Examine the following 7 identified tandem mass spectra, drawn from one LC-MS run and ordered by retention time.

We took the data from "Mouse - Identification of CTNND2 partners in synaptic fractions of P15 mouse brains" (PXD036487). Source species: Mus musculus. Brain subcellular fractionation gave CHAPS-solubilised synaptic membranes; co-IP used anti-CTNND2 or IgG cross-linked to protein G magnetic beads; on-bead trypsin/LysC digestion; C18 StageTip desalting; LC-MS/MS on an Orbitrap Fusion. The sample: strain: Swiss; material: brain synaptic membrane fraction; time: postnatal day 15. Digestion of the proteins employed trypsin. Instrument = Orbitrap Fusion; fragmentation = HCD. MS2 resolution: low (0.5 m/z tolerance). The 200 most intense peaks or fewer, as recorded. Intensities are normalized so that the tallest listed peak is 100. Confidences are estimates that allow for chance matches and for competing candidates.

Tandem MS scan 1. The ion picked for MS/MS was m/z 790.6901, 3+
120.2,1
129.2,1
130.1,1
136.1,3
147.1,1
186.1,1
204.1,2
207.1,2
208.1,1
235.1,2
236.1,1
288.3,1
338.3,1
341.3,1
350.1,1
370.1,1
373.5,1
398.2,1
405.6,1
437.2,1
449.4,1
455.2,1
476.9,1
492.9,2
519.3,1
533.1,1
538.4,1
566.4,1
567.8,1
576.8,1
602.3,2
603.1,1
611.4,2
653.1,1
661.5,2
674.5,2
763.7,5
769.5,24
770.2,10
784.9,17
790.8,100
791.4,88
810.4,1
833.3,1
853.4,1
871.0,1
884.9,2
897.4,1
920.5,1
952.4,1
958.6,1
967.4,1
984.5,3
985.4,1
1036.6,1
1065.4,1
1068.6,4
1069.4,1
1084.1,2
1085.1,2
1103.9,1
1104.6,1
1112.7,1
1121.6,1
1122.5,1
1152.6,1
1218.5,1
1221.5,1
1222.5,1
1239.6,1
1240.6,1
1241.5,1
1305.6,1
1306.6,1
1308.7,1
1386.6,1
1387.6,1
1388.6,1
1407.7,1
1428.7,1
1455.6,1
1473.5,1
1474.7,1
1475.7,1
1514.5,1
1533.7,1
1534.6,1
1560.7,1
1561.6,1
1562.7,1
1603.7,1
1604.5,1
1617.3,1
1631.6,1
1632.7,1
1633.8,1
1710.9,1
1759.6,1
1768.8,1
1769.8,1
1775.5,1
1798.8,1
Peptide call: YADSSGRNTLSSFSSAHM[Oxidation]GGHGK
Confidence: 0.99
Assignments:
* 120.2 = Imm-F
* 136.1 = Imm-Y
* 147.1 = y1
* 204.1 = y2
* 207.1 = a2
* 235.1 = b2
* 341.3 = y3
* 350.1 = b3
* 370.1 = y7^2+
* 405.6 = y8^2+
* 437.2 = b4
* 449.4 = y9^2+
* 455.2 = y5
* 476.9 = b9^2+
* 492.9 = y10^2+
* 566.4 = y11^2+
* 567.8 = b11-18^2+
* 576.8 = b11^2+
* 602.3 = y6
* 611.4 = b12-18^2+
* 674.5 = y20^3+
* 784.9 = precursor-18^3+
* 810.4 = y8
* 833.3 = b8-18
* 884.9 = b17^2+
* 897.4 = y9
* 952.4 = b9
* 984.5 = y10
* 985.4 = y10 isotope
* 1065.4 = b10
* 1068.6 = y21^2+
* 1084.1 = b21^2+
* 1112.7 = b22^2+
* 1152.6 = b11
* 1218.5 = y12
* 1239.6 = b12
* 1240.6 = b12 isotope
* 1305.6 = y13
* 1306.6 = y13 isotope
* 1386.6 = b13
* 1387.6 = b13 isotope
* 1560.7 = b15
* 1561.6 = b15 isotope
* 1768.8 = b17
* 1769.8 = b17 isotope

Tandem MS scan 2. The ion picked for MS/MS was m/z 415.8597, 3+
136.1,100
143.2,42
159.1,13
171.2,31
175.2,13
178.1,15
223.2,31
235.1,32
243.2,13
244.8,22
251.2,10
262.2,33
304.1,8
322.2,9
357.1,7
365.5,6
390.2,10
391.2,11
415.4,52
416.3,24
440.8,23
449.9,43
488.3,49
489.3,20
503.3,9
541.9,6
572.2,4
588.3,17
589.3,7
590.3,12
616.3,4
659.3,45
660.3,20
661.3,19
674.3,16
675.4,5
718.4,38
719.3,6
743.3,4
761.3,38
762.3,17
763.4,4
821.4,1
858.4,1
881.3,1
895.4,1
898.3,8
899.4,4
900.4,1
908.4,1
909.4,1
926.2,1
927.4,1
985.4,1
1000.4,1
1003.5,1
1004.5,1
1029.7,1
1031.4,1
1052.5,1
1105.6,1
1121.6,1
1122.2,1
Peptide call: YSPHSWPESR
Confidence: 0.99
Assignments:
* 136.1 = Imm-Y
* 159.1 = Imm-W
* 175.2 = y1
* 223.2 = a2
* 243.2 = b4^2+
* 244.8 = y4^2+
* 251.2 = b2
* 262.2 = y2
* 391.2 = y3
* 440.8 = y7-18^2+
* 449.9 = y7^2+
* 488.3 = y4
* 489.3 = y4 isotope
* 541.9 = y9^2+
* 572.2 = b5
* 674.3 = y5
* 675.4 = y5 isotope
* 743.3 = y6-18
* 761.3 = y6
* 762.3 = y6 isotope
* 898.3 = y7
* 899.4 = y7 isotope

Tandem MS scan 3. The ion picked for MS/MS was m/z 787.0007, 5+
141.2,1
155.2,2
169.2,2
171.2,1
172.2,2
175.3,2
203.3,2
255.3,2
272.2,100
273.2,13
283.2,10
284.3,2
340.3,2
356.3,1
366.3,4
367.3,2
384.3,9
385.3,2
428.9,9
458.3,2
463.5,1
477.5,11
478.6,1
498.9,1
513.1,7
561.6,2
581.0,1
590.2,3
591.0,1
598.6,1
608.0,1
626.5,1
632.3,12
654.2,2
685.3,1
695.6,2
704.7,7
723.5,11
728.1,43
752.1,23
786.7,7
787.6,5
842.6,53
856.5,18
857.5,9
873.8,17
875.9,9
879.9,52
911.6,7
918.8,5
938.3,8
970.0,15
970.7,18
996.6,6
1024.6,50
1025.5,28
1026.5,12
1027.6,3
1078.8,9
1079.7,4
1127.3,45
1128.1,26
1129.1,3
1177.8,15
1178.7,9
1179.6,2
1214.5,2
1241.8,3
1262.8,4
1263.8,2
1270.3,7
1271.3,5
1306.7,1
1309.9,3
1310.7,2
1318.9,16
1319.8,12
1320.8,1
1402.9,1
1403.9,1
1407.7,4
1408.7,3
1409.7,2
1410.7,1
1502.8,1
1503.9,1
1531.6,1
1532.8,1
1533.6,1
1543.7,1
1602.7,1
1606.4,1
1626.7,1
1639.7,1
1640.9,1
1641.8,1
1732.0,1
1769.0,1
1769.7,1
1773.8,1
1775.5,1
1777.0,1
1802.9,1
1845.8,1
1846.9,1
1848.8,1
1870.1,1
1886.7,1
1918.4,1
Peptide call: MVARPTEAPAPGQTPPAAAASRPGSKPQWHKPSDADPR
Confidence: 0.90
Assignments:
* 203.3 = a2
* 255.3 = y2-17
* 272.2 = y2
* 384.3 = b7-18^2+
* 428.9 = b8^2+
* 477.5 = b9^2+
* 513.1 = b10^2+
* 561.6 = b11^2+
* 590.2 = b12^2+
* 842.6 = y24^3+
* 856.5 = b8
* 857.5 = b8 isotope
* 875.9 = y25^3+
* 918.8 = y26^3+
* 970.0 = y28^3+
* 970.7 = b29^3+
* 996.6 = a10
* 1024.6 = b10
* 1025.5 = b10 isotope
* 1214.5 = y23^2+
* 1262.8 = y24^2+
* 1318.9 = y11-18
* 1319.8 = y11-18 isotope
* 1407.7 = b14
* 1408.7 = b14 isotope

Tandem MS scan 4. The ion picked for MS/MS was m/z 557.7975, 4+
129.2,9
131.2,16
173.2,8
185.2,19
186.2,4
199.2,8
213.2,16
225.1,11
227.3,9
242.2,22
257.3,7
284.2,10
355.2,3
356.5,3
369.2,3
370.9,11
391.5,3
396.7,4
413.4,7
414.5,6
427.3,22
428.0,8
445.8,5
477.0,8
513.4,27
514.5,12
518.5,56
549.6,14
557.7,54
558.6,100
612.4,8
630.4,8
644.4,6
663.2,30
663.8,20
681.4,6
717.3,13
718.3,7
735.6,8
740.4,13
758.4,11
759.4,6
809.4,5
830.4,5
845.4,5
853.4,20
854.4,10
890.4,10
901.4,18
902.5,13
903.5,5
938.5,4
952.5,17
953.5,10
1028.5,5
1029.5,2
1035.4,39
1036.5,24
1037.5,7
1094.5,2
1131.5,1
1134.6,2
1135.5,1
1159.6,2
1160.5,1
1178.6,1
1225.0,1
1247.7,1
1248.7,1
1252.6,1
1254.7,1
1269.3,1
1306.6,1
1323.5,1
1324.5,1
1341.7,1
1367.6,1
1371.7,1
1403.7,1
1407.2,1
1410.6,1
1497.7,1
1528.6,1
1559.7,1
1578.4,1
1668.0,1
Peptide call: LQPDRGAGSVLVPEQGGYKEK
Confidence: 0.99
Assignments:
* 129.2 = y1-18
* 225.1 = b2-17
* 242.2 = b2
* 284.2 = y4^2+
* 518.5 = y9^2+
* 663.2 = y19^3+
* 681.4 = y6
* 717.3 = y13^2+
* 809.4 = y7
* 938.5 = y8
* 1035.4 = y9
* 1036.5 = y9 isotope
* 1094.5 = b11
* 1134.6 = y10
* 1135.5 = y10 isotope
* 1247.7 = y11
* 1248.7 = y11 isotope

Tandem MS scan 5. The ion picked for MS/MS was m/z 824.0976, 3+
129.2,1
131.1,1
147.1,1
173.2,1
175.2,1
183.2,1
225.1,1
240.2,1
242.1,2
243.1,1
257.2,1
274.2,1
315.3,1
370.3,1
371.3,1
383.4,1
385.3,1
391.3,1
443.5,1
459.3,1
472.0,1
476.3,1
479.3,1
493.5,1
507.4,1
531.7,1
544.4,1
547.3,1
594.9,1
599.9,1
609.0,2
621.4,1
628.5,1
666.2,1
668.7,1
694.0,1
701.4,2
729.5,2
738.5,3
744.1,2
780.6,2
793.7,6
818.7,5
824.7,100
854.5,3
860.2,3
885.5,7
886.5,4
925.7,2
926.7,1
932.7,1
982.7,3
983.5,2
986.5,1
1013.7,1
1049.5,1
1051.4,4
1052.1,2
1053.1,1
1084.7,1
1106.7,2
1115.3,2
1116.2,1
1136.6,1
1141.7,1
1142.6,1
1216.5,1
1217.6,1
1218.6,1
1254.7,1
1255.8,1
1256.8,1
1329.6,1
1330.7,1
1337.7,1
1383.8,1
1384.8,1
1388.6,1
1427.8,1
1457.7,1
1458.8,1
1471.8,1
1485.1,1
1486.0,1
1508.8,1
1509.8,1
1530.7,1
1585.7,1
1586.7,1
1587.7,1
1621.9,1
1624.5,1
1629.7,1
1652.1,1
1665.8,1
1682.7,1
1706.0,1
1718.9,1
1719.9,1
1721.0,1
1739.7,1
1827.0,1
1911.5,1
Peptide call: LQQHNMPHTELGAKPLQAPGFR
Confidence: 0.99
Assignments:
* 175.2 = y1
* 225.1 = b2-17
* 242.1 = b2
* 274.2 = y5^2+
* 370.3 = b3
* 443.5 = y8^2+
* 459.3 = y4-17
* 476.3 = y4
* 479.3 = a4
* 544.4 = b9^2+
* 547.3 = y5
* 609.0 = b10^2+
* 621.4 = b5
* 694.0 = b12^2+
* 701.4 = y19^3+
* 729.5 = b13^2+
* 744.1 = y20^3+
* 780.6 = y21-18^3+
* 793.7 = b14^2+
* 860.2 = y16^2+
* 885.5 = y8
* 886.5 = y8 isotope
* 925.7 = y17^2+
* 982.7 = y18^2+
* 986.5 = b8
* 1013.7 = y9
* 1051.4 = y19^2+
* 1084.7 = y10
* 1115.3 = y20^2+
* 1141.7 = y11
* 1142.6 = y11 isotope
* 1216.5 = b10
* 1254.7 = y12
* 1255.8 = y12 isotope
* 1329.6 = b11
* 1330.7 = b11 isotope
* 1383.8 = y13
* 1457.7 = b13
* 1458.8 = b13 isotope
* 1585.7 = b14
* 1586.7 = b14 isotope
* 1621.9 = y15
* 1718.9 = y16

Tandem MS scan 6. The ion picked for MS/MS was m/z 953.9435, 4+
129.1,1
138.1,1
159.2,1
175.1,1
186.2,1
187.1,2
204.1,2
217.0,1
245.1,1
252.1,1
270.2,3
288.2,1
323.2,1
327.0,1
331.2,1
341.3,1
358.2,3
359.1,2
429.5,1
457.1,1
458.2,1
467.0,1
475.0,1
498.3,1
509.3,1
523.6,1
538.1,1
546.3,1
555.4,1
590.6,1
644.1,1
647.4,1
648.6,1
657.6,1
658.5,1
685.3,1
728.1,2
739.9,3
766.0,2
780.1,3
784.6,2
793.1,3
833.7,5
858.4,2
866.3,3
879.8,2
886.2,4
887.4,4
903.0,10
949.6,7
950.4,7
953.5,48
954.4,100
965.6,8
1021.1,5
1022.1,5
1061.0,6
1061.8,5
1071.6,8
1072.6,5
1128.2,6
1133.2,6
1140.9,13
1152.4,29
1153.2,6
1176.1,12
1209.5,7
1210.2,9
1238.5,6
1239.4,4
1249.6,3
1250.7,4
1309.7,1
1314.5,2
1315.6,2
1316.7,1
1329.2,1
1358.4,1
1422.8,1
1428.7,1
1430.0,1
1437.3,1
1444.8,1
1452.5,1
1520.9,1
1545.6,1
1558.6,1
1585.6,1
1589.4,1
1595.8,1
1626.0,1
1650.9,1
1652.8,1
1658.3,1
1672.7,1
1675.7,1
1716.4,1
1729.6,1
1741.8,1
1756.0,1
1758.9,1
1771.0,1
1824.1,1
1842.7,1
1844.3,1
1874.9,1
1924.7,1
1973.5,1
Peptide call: VSTAGSEGDRPEQPFIVLSQEEYGEHHSSIMHCR
Confidence: 0.90
Assignments:
* 159.2 = a2
* 175.1 = y1
* 187.1 = b2
* 270.2 = b3-18
* 288.2 = b3
* 331.2 = a4
* 341.3 = b4-18
* 546.3 = y4
* 647.4 = y11^2+
* 780.1 = b15^2+
* 886.2 = b17^2+
* 949.6 = precursor-18^4+
* 965.6 = y16^2+
* 1022.1 = y17^2+
* 1071.6 = y18^2+
* 1128.2 = y19^2+
* 1133.2 = y29^3+
* 1152.4 = y30^3+
* 1176.1 = y31^3+
* 1209.5 = y32^3+
* 1238.5 = y33^3+
* 1314.5 = b13

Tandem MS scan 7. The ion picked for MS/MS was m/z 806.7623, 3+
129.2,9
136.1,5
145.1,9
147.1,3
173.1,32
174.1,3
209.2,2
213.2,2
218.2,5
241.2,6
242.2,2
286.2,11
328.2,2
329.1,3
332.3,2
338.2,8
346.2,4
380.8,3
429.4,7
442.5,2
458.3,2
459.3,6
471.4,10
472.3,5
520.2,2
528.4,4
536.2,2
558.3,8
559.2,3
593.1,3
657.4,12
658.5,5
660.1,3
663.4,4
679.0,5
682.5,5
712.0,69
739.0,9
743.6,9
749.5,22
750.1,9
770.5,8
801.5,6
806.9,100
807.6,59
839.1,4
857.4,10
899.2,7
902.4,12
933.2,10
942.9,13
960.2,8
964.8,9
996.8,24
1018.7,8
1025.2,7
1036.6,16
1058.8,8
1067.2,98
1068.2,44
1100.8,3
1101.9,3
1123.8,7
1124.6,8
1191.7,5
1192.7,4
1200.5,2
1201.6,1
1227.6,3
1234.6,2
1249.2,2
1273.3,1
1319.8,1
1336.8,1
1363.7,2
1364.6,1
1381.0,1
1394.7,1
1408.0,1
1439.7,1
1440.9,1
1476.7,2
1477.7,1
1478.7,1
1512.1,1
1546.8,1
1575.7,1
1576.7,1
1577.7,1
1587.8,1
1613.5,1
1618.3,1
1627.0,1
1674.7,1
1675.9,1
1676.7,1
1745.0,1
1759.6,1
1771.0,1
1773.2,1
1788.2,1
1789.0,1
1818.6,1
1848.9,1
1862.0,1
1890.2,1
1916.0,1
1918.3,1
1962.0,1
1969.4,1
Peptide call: TALPNMDREAKEEYLVVIQAK
Confidence: 0.99
Assignments:
* 129.2 = y1-18
* 136.1 = Imm-Y
* 145.1 = a2
* 147.1 = y1
* 173.1 = b2
* 218.2 = y2
* 286.2 = b3
* 328.2 = y3-18
* 346.2 = y3
* 459.3 = y4
* 558.3 = y5
* 559.2 = y5 isotope
* 657.4 = y6
* 658.5 = y6 isotope
* 679.0 = b12^2+
* 712.0 = y18^3+
* 743.6 = b13^2+
* 749.5 = y19^3+
* 770.5 = y7
* 1018.7 = y17^2+
* 1067.2 = y18^2+
* 1123.8 = y19^2+
* 1191.7 = y10
* 1192.7 = y10 isotope
* 1227.6 = b11